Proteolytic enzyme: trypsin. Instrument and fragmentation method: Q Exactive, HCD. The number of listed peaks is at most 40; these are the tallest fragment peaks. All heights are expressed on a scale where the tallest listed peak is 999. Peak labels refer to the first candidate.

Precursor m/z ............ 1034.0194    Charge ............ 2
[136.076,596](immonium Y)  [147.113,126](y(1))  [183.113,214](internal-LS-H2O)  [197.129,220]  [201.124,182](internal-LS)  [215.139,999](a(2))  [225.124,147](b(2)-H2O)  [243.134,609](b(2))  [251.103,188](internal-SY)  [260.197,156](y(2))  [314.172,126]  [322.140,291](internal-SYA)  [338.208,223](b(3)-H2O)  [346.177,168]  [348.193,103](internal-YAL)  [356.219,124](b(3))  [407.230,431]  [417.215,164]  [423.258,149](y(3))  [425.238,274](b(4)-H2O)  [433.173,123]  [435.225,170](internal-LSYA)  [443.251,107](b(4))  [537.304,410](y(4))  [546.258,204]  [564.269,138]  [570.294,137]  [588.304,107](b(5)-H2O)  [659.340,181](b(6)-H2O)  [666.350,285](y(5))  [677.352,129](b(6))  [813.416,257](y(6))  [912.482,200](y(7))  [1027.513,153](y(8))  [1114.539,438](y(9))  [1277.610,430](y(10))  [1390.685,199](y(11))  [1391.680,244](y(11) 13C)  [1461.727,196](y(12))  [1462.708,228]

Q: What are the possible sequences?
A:
  EILSYALYSDVFENYLK: 99%

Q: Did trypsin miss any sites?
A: It has none.

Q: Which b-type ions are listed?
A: b2, b3, b4 and b6.